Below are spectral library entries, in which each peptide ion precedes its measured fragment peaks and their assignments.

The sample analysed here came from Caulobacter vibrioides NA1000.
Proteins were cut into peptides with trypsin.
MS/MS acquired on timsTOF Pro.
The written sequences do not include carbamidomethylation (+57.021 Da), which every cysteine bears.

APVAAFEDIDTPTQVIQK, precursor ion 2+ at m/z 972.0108
picco 315.096: 3 / picco 339.197: 5 <b4> / picco 382.244: 13 <a5> / picco 388.255: 4 <y3> / picco 410.236: 6 <b5> / picco 435.181: 3 /
picco 458.273: 3 / picco 487.324: 4 <y4> / picco 516.185: 3 / picco 558.302: 3 / picco 569.269: 3 / picco 599.306: 3 /
picco 608.306: 3 / picco 613.288: 3 / picco 614.422: 3 / picco 645.341: 5 / picco 686.356: 5 <b7> / picco 687.341: 3 /
picco 716.567: 5 / picco 729.846: 3 / picco 745.402: 3 / picco 780.584: 3 / picco 799.428: 3 / picco 801.373: 10 <b8> /
picco 813.478: 11 <y7> / picco 914.460: 7 <b9> / picco 936.495: 3 <y17²⁺> / picco 943.370: 3 / picco 943.448: 3 / picco 962.993: 4 <prec-H2O²⁺> /
picco 963.502: 10 <prec-NH3²⁺> / picco 975.021: 3 / picco 1001.593: 3 / picco 1029.547: 4 <y9> / picco 1030.563: 5 / picco 1130.544: 3 <b11> /
picco 1300.705: 3 / picco 1410.684: 3 / picco 1942.875: 15 / picco 1943.015: 100 <prec>
Est. probability: 99%

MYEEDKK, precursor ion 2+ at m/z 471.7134
picco 222.107: 8 / picco 265.114: 14 / picco 267.113: 45 <a2> / picco 269.107: 6 / picco 275.206: 14 <y2> / picco 295.101: 8 /
picco 326.754: 5 / picco 333.151: 6 / picco 357.216: 6 / picco 383.731: 7 / picco 388.854: 5 / picco 390.231: 7 <y3> /
picco 394.775: 6 / picco 406.192: 6 <y6²⁺> / picco 411.147: 8 / picco 424.150: 6 <b3> / picco 425.707: 5 / picco 430.697: 9 /
picco 431.766: 7 / picco 433.215: 8 / picco 435.707: 6 / picco 447.168: 6 / picco 454.194: 6 / picco 463.740: 6 /
picco 466.198: 8 / picco 500.223: 7 / picco 519.279: 13 <y4> / picco 537.178: 6 <int(YEED)> / picco 612.291: 7 / picco 628.264: 11 /
picco 630.307: 15 <y5-H2O> / picco 631.284: 6 <y5-NH3> / picco 631.307: 17 / picco 640.206: 13 / picco 648.319: 100 <y5> / picco 793.380: 6 <y6-H2O> /
picco 794.369: 12 / picco 811.384: 98 <y6> / picco 821.365: 5 / picco 881.441: 13
Est. probability: 99%

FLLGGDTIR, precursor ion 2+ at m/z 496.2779
picco 230.073: 3 / picco 233.163: 17 <a2> / picco 261.160: 3 <b2> / picco 262.159: 7 / picco 372.814: 1 / picco 389.249: 3 <y3> /
picco 401.175: 1 / picco 426.188: 3 / picco 427.175: 1 / picco 431.684: 2 / picco 444.203: 2 / picco 449.196: 1 /
picco 479.236: 2 / picco 480.728: 1 / picco 488.253: 2 / picco 506.293: 1 / picco 545.257: 2 / picco 557.307: 2 /
picco 561.194: 2 / picco 561.299: 10 <y5> / picco 599.341: 2 / picco 618.318: 59 <y6> / picco 619.353: 2 / picco 619.373: 2 /
picco 621.369: 2 / picco 644.349: 2 / picco 696.362: 1 / picco 698.412: 1 / picco 713.388: 4 <y7-H2O> / picco 714.374: 3 <y7-NH3> /
picco 731.403: 100 <y7> / picco 734.349: 2 / picco 735.448: 1 / picco 750.347: 2 / picco 775.452: 4 / picco 776.422: 2 /
picco 795.452: 1 / picco 844.490: 11 <y8> / picco 846.490: 4 / picco 892.416: 1
Est. probability: 99%

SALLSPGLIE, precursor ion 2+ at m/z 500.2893
picco 242.109: 16 / picco 261.142: 29 <y2> / picco 268.162: 13 <int(PGL)> / picco 272.165: 22 <b3> / picco 284.149: 13 / picco 319.739: 18 /
picco 327.198: 15 / picco 328.207: 15 / picco 341.178: 42 / picco 344.145: 12 / picco 353.254: 87 / picco 355.202: 14 /
picco 359.194: 17 / picco 360.194: 19 / picco 372.221: 18 / picco 381.249: 16 <int(PGLI)> / picco 385.243: 25 <b4> / picco 398.240: 13 /
picco 427.250: 14 / picco 427.290: 13 / picco 461.223: 15 / picco 468.278: 66 / picco 472.270: 12 <b5> / picco 472.315: 14 /
picco 528.298: 100 <y5> / picco 540.338: 28 / picco 544.358: 31 / picco 581.359: 20 / picco 597.326: 13 <y6-H2O> / picco 615.335: 70 <y6> /
picco 626.343: 63 <b7> / picco 652.409: 21 / picco 693.424: 15 / picco 695.410: 17 / picco 721.420: 27 <b8-H2O> / picco 721.439: 16 /
picco 739.440: 75 <b8> / picco 741.438: 16 / picco 786.430: 13 / picco 834.498: 18 <b9-H2O>
Est. probability: 98%